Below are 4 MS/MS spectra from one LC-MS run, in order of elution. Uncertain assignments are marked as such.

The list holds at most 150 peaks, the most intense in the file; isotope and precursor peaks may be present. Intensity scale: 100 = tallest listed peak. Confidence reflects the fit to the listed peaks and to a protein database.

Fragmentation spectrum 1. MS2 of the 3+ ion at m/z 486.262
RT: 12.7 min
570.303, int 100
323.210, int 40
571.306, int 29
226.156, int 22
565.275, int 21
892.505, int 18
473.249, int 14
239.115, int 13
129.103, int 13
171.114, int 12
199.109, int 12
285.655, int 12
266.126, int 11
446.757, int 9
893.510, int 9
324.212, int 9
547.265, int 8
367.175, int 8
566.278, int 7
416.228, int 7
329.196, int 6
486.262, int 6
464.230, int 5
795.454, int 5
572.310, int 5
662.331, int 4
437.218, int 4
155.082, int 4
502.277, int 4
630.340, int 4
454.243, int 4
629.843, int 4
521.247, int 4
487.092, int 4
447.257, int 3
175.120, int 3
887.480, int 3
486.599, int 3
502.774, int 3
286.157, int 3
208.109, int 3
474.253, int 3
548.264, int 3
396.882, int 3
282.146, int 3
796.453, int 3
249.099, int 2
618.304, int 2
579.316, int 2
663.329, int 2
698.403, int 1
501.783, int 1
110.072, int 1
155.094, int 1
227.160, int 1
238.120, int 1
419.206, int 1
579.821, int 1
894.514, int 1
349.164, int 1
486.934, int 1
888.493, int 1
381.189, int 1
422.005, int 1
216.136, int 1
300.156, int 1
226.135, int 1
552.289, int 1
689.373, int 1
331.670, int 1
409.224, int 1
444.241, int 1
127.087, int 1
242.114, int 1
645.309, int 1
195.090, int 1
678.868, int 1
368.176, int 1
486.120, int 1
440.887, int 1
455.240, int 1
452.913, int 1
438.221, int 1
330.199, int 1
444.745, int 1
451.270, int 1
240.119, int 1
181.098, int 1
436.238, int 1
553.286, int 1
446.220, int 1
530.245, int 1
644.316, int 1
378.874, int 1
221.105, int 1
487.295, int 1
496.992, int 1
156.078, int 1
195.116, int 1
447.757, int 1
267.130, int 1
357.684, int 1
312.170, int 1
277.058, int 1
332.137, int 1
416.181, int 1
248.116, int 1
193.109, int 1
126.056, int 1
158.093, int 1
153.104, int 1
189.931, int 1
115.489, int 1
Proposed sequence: TPTHQPPKPGSPGR
How sure: high, 99%
Calculated monoisotopic mass: 1455.7583 Da
Neutral mass: 1455.764 Da
Peak annotations: {"110.072": "immonium H", "127.087": "internal-PG-CO", "155.082": "internal-PG", "158.093": "y1-NH3", "171.114": "a2", "175.120": "y1", "181.098": "b2-H2O", "195.116": "internal-PP", "199.109": "b2", "221.105": "internal-TH-H2O", "226.156": "internal-PK", "227.160": "internal-PK isotope", "239.115": "internal-TH", "240.119": "internal-TH isotope", "242.114": "internal-PGS", "266.126": "internal-HQ", "267.130": "internal-HQ isotope", "282.146": "b3-H2O", "285.655": "y6++", "286.157": "y6++ isotope", "300.156": "b3", "312.170": "y3-NH3", "323.210": "internal-PPK", "324.212": "internal-PPK isotope", "329.196": "y3", "330.199": "y3 isotope", "331.670": "b6++", "349.164": "internal-THQ-H2O", "367.175": "internal-THQ", "368.176": "internal-THQ isotope", "409.224": "a4", "416.228": "y4", "419.206": "b4-H2O", "437.218": "b4", "438.221": "b4 isotope", "444.241": "b8++", "444.745": "b8++ isotope", "446.757": "y9++", "447.257": "y9++ isotope", "447.757": "y9++ 2nd isotope", "451.270": "internal-QPPK", "455.240": "y5-H2O", "464.230": "internal-PTHQ", "473.249": "y5", "474.253": "y5 isotope", "486.262": "p+++", "486.599": "p+++ isotope", "486.934": "p+++ 2nd isotope", "501.783": "y10-H2O++", "502.277": "y10-NH3++", "502.774": "y10-NH3++ isotope", "547.265": "b5-H2O", "548.264": "b5-H2O isotope", "552.289": "y6-H2O", "565.275": "b5", "566.278": "b5 isotope", "570.303": "y6", "571.306": "y6 isotope", "572.310": "y6 2nd isotope", "579.316": "y11++", "579.821": "y11++ isotope", "629.843": "y12++", "630.340": "y12++ isotope", "644.316": "b6-H2O", "645.309": "b6-NH3", "662.331": "b6", "663.329": "b6 isotope", "698.403": "y7", "795.454": "y8", "796.453": "y8 isotope", "887.480": "b8", "892.505": "y9", "893.510": "y9 isotope", "894.514": "y9 2nd isotope"}

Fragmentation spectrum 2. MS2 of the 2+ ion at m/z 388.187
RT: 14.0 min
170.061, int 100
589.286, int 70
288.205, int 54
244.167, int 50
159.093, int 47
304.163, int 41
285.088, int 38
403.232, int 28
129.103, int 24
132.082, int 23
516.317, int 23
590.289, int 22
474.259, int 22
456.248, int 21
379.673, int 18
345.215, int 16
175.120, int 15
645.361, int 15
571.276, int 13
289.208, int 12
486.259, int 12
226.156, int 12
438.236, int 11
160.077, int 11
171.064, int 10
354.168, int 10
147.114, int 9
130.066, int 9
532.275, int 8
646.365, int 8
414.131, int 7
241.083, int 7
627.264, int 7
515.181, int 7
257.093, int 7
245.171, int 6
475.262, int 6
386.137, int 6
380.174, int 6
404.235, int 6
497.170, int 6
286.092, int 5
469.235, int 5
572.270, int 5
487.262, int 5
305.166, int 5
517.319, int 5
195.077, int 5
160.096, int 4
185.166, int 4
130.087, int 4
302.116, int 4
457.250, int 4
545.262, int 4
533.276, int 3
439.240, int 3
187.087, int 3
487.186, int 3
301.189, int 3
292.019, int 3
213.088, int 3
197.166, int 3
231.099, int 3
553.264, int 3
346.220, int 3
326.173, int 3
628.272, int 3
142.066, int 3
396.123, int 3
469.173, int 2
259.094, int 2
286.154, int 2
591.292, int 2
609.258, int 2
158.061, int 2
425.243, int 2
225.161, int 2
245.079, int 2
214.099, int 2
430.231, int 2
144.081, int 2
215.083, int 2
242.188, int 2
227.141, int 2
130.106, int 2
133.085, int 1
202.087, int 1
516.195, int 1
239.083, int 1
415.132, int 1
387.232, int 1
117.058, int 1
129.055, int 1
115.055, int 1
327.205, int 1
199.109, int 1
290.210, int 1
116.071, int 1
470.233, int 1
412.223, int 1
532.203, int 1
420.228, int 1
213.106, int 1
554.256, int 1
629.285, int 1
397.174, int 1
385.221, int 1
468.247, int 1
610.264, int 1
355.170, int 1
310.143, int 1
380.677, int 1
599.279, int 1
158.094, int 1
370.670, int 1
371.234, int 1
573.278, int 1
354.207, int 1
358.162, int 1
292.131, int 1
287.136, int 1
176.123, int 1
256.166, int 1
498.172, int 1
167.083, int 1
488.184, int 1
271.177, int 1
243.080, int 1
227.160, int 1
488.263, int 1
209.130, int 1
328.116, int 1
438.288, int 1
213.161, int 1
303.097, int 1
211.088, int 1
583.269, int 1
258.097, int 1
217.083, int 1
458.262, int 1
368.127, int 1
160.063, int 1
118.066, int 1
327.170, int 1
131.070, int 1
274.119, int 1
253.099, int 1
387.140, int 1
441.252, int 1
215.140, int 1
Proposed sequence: WDETPK
How sure: high, 99%
Calculated monoisotopic mass: 774.3548 Da
Neutral mass: 774.359 Da
Peak annotations: {"129.103": "y1-H2O", "130.087": "y1-NH3", "130.106": "y1-H2O isotope", "147.114": "y1", "159.093": "immonium W", "160.096": "immonium W isotope", "226.156": "y2-H2O", "227.141": "y2-NH3", "227.160": "y2-H2O isotope", "244.167": "y2", "245.171": "y2 isotope", "274.119": "a2", "302.116": "b2", "327.205": "y3-H2O", "345.215": "y3", "346.220": "y3 isotope", "379.673": "p-NH3++", "380.174": "p-NH3++ isotope", "380.677": "p-NH3++ 2nd isotope", "456.248": "y4-H2O", "457.250": "y4-H2O isotope", "474.259": "y4", "475.262": "y4 isotope", "532.203": "b4", "571.276": "y5-H2O", "589.286": "y5", "590.289": "y5 isotope", "591.292": "y5 2nd isotope"}

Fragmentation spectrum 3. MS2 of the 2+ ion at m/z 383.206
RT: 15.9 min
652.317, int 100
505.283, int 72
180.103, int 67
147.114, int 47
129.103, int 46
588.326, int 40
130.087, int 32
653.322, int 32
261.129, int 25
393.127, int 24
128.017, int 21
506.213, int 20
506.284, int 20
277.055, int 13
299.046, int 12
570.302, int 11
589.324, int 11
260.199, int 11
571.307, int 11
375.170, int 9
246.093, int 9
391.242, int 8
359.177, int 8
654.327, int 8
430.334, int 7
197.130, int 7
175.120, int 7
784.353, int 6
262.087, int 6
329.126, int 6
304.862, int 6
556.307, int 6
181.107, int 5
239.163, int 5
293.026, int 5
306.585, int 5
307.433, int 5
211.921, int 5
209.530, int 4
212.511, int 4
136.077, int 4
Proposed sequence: IM[Oxidation]NMIK
How sure: high, 99%
Calculated monoisotopic mass: 764.3925 Da
Neutral mass: 764.397 Da
Peak annotations: {"129.103": "y1-H2O", "130.087": "y1-NH3", "147.114": "y1", "197.130": "b2-CH4SO", "246.093": "internal-NM", "260.199": "y2", "261.129": "b2", "262.087": "internal-M[Oxidation]N", "359.177": "internal-NMI", "375.170": "b3", "391.242": "y3", "393.127": "internal-M[Oxidation]NM", "505.283": "y4", "506.213": "b4", "506.284": "y4 isotope", "652.317": "y5", "653.322": "y5 isotope", "654.327": "y5 2nd isotope"}

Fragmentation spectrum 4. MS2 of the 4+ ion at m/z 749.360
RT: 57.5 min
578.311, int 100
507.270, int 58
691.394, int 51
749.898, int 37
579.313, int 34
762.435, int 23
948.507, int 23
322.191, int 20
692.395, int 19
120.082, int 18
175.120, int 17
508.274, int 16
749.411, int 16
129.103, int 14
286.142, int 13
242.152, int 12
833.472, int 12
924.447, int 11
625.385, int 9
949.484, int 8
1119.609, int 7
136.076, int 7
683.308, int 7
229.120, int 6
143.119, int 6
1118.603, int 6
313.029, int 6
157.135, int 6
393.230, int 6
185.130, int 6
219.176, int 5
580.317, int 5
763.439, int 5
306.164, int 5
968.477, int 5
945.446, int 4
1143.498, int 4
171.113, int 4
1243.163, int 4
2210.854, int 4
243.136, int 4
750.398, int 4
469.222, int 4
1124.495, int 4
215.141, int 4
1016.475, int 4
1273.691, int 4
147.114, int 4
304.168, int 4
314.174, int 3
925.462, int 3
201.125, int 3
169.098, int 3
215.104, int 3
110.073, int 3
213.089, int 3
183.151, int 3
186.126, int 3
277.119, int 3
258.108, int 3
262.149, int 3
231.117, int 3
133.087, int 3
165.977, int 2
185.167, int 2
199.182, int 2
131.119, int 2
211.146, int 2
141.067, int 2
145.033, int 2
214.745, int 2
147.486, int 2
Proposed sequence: VDVVHM[Oxidation]DENSLEFDMVGIDAAIANAFR
How sure: medium, 65%
Next best: VDVVHMDENSLEFDM[Oxidation]VGIDAAIANAFR [very low, 25%]
Neutral mass: 2993.411 Da
Peak annotations (top candidate): {"110.073": "immonium H", "120.082": "immonium F", "143.119": "internal-GI-CO", "157.135": "internal-AI-CO", "171.113": "internal-GI", "175.120": "y1", "185.130": "internal-AI", "201.125": "internal-SL", "215.104": "b2", "215.141": "internal-LE-CO", "229.120": "internal-ID", "231.117": "internal-MV", "243.136": "internal-LE", "277.119": "internal-EF", "286.142": "internal-GID", "314.174": "b3", "322.191": "y2", "393.230": "y3", "507.270": "y4", "508.274": "y4 isotope", "578.311": "y5", "579.313": "y5 isotope", "580.317": "y5 2nd isotope", "691.394": "y6", "692.395": "y6 isotope", "762.435": "y7", "763.439": "y7 isotope", "833.472": "y8", "948.507": "y9", "1118.603": "y11", "1119.609": "y11 isotope"}

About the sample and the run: The sample was prepared from Homo sapiens. Protease used: trypsin. Fragmentation by HCD.